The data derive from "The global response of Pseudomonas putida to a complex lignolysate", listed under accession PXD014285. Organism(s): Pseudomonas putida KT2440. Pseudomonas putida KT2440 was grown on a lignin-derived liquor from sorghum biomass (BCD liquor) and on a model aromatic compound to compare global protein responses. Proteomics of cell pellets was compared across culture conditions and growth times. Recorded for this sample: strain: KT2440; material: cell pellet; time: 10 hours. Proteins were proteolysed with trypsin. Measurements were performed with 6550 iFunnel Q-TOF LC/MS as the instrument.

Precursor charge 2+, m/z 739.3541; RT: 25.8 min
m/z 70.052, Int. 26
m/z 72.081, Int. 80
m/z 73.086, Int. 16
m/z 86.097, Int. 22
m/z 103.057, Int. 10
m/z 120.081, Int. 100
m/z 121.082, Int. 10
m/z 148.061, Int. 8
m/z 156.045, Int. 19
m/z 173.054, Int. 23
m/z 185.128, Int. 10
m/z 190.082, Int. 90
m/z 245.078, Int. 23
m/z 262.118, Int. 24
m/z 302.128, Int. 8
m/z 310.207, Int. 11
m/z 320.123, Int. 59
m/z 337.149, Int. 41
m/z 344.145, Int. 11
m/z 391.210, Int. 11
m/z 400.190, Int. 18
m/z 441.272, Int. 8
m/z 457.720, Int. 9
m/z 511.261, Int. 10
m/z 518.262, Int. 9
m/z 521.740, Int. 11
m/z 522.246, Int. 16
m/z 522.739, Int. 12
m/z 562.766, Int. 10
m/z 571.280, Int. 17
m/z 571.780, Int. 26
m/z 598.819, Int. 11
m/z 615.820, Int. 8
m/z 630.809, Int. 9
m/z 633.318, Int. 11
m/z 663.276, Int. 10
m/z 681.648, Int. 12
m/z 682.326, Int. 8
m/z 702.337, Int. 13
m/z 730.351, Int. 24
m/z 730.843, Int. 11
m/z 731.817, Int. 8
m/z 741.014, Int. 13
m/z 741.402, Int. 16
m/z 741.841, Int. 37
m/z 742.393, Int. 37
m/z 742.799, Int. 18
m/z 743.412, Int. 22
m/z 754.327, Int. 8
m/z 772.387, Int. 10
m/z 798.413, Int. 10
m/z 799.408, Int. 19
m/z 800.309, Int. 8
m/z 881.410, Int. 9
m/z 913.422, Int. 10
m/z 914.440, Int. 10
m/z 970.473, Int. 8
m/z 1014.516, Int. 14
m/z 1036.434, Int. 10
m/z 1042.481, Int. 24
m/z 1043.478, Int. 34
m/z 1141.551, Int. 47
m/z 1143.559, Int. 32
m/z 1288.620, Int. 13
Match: HYPLTSVDEVFNG
Conf.: high
Next best: -
Modifications: none
Formula: C67H96N16O22
Precursor error: +3.5 ppm
Intensity explained: 50%
Bond coverage: 5 of 12
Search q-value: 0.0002
Protein: NADP-dependent malic enzyme (maeB, Q88CU5)
Location: 410-422
Species: Pseudomonas putida
Observed mass: 1476.694 Da
Order taken from the database: H1-L4, T5-V7, D8-E9, N12-G13
Marked peaks: 120.081 is Imm-F | 190.082 is y_2 | 72.081 is Imm-V | 320.123 is y_3-NH3 | 1141.551 is b_10 | 337.149 is y_3 | 730.351 is precursor-H2O 2+ | 1042.481 is b_9 | 262.118 is int. FN | 245.078 is int. DE | 173.054 is y_2-NH3 | 86.097 is Imm-L/I | 571.280 is b_10 2+ | 1288.620 is b_11 | 730.843 is precursor-NH3 2+ | 521.740 is b_9 2+ | 344.145 is int. VDE | 798.413 is b_7 | 511.261 is b_4